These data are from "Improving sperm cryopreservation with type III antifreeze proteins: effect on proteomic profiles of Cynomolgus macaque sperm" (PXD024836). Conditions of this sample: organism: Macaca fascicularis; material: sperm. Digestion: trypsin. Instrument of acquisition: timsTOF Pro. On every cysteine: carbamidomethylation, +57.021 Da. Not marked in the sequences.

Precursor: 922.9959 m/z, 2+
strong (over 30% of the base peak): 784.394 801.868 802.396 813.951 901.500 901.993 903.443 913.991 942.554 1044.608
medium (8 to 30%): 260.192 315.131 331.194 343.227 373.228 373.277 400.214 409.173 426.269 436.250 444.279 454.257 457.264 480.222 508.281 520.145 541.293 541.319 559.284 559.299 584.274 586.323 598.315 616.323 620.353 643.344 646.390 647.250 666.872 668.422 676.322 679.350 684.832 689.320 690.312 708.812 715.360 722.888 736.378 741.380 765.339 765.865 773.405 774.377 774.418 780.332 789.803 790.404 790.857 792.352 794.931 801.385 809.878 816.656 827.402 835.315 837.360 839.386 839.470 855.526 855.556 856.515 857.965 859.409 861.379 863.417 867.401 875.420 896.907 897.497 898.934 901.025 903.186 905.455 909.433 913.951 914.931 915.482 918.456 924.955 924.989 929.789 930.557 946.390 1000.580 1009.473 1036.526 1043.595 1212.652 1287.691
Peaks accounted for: 260.192 y2 +LK | 373.277 y3 +I | 855.526 y7 | 942.554 y8 +S | 1043.595 y9 +T | 559.299 b6 | 616.323 b7 +G | 802.396 b8 +W | 903.443 b9 +T | 1212.652 y10-17 | 454.257 b5-18 | 541.293 b6-18 | 598.315 b7-18 | 784.394 b8-18 | 913.991 prec-18(2+)
Candidates, best first:
* LTGSLSGWTSPK[Carbamyl]DVILK - very weak, 35%